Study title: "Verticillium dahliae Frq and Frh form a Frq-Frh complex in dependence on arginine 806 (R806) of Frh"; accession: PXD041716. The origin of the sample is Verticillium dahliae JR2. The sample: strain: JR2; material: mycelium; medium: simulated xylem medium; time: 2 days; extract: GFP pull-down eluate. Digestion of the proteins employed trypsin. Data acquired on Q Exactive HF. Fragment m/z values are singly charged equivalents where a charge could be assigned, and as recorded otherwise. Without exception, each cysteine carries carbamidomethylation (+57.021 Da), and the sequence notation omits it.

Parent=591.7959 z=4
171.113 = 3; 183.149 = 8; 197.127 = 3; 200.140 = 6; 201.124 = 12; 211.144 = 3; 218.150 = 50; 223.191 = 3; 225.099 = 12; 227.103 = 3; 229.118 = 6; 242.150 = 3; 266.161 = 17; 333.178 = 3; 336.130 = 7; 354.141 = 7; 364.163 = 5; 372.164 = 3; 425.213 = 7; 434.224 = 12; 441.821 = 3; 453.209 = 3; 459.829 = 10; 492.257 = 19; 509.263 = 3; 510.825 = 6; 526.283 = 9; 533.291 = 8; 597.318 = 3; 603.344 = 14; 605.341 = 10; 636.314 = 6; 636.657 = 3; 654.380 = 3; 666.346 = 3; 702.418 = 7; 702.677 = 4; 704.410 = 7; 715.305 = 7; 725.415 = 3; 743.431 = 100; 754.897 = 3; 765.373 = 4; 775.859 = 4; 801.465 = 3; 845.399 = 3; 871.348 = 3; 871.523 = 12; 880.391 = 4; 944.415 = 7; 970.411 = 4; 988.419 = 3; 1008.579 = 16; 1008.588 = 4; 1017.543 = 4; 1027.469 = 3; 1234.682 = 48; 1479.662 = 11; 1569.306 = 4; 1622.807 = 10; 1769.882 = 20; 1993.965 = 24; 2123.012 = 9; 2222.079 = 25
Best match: AAVESHFDSWPEHKPIVTDAK (0.99)
Formula: C107H158N28O33 | Calculated mass: 2363.1546 Da | Precursor mass error: -0.0 ppm | Intensity explained: 76% | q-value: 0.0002 | Specificity: one end was not made by the enzyme | Order not shown by the fragments: D8-S9, P11-E12, P15-I16, A20-K21
Marked peaks: 218.150 is y2; 333.178 is y3; 434.224 is y4; 533.291 is y5; 743.431 is y7; 871.523 is y8; 1008.579 is y9; 1234.682 is y11; 1622.807 is y14; 1769.882 is y15; 636.314 is y16^3; 1993.965 is y17; 2123.012 is y18; 2222.079 is y19; 242.150 is b3; 944.415 is b9; 200.140 is y2-18; 201.124 is y2-17; 725.415 is y7-18; 171.113 is int AV; 183.149 is int PI-28; 211.144 is int PI; 225.099 is int SH; 227.103 is int PE; 229.118 is int VE; 266.161 is int HK; 336.130 is int ESH-18; 354.141 is int ESH; 364.163 is int PEH; 372.164 is int SHF; 453.209 is int VESH; 492.257 is int PEHK; 526.283 is int PIVTD